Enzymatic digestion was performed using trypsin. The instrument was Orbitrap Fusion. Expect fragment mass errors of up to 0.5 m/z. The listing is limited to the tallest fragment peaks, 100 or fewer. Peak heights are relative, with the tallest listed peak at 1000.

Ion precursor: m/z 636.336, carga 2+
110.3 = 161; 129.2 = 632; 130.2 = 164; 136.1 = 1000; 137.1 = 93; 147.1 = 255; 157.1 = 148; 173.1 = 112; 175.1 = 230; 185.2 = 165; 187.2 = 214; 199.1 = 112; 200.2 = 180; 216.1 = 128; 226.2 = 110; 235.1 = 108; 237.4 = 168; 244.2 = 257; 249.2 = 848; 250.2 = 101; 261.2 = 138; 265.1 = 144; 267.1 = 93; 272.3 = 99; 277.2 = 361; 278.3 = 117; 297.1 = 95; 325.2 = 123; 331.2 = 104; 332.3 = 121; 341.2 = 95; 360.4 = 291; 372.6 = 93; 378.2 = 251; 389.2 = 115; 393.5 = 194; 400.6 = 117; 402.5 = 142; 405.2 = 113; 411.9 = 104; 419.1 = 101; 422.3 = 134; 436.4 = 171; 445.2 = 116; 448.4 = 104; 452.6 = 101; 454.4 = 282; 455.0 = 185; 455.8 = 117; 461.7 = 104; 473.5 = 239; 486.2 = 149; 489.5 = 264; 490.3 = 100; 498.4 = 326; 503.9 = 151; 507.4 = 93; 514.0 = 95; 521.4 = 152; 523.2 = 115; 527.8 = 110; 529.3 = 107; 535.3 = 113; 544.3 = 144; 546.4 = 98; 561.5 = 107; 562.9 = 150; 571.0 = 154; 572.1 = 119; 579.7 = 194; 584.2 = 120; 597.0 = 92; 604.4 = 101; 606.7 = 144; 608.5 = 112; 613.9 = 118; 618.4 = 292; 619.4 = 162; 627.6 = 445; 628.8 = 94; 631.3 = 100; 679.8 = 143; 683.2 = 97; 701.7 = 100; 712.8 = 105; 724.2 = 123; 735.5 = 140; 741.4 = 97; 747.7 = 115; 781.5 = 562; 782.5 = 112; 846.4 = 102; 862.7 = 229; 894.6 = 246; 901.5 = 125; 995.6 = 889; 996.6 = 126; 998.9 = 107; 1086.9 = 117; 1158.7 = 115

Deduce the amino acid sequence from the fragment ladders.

Precursor neutral mass is 1270.657 Da (m/z 636.336, charge state 2+).

y series, C-terminal residue first, counted from water plus a proton (19.018):
y1 147.1: +128.1 = K/Q
y2 261.2: +114.1 = N
y3 389.2: +128.0 = K/Q
y5 618.4: +229.2 = possibly D + N, or K/Q + T (order not shown)
y6 781.5: +163.1 = Y
y7 894.6: +113.1 = L/I
y8 995.6: +101.0 = T
y9 1158.7: +163.1 = Y
Delta (MH+ - last y): 113.0 = L/I

b ladder (N-terminus first), start = proton (1.007):
b2 277.2: +276.2 = possibly E + F, or E + M(+15.99), or L/I + Y (order not shown)
b3 378.2: +101.0 = T

Reading, N- to C-terminus: LYTLY{229.2}(K/Q)N(K/Q) (unresolved stretches are given as masses). Mass does not tell L from I, so L stands for either.

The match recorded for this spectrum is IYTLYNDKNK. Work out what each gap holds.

ND accounts for the 229.2 gap (calc. 229.070).
Calculated mass 1270.656 Da; observed 1270.657 Da.

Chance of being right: 0.99
Labelled peaks: 129.2: y1-H2O, 136.1: Y immonium, 147.1: y1, 244.2: y2-NH3, 249.2: a2, 261.2: y2, 277.2: b2, 378.2: b3, 389.2: y3, 498.4: y8++, 618.4: y5, 627.6: precursor-H2O++, 781.5: y6, 782.5: y6 iso1, 894.6: y7, 995.6: y8, 996.6: y8 iso1, 1158.7: y9